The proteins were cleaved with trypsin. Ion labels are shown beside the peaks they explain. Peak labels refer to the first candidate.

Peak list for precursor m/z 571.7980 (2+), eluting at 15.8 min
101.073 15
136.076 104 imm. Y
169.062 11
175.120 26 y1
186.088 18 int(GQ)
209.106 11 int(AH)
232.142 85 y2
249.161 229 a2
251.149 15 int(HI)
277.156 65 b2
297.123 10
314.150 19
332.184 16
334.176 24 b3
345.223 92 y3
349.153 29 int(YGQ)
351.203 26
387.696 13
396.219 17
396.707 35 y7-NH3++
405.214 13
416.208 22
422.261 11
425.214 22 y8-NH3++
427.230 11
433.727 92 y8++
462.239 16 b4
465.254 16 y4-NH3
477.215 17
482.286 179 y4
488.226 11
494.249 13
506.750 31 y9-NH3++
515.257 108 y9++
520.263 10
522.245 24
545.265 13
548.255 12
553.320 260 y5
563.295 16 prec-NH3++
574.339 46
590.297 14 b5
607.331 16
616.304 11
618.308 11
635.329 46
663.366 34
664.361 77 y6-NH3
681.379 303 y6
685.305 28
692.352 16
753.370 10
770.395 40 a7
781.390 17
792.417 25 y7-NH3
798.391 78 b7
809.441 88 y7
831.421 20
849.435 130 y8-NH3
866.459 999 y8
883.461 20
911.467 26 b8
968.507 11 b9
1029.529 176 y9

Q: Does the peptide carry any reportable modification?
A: Negative.

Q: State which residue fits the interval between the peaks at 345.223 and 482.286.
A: Taking the difference yields 137.063, in agreement with histidine (H), residue mass 137.059.

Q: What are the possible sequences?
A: LYGQQAHIGR
Confidence: almost certain, 99%
Other possibilities: none

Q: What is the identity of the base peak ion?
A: It is y8 at m/z 866.459: the last 8 residues (GQQAHIGR), charge 1+.

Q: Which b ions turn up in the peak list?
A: b2, b3, b4, b5, b7, b8 and b9.

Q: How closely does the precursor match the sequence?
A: Against the calculated m/z of 571.8069, the error is -15.6 ppm.